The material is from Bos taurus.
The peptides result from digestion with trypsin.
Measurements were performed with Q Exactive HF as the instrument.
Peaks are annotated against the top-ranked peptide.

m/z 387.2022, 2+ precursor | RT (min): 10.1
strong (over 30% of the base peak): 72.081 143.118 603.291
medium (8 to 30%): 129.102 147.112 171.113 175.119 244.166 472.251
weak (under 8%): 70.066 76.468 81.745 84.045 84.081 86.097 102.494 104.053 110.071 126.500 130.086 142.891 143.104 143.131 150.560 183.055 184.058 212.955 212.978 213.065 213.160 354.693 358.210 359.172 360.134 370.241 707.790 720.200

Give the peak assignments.
- 147.112: y1
- 244.166: y2
- 358.210: y3
- 472.251: y4
- 603.291: y5
- 171.113: b2
- 129.102: y1-H2O
- 130.086: y1-NH3
- 143.118: a2
- 360.134: MNN internal
- 70.066: Imm-P
- 72.081: Imm-V
- 84.081: Imm-K-NH3
- 104.053: Imm-M

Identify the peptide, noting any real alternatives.
AVMNNPK 0.99

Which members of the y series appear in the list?
y1, y2, y3, y4 and y5.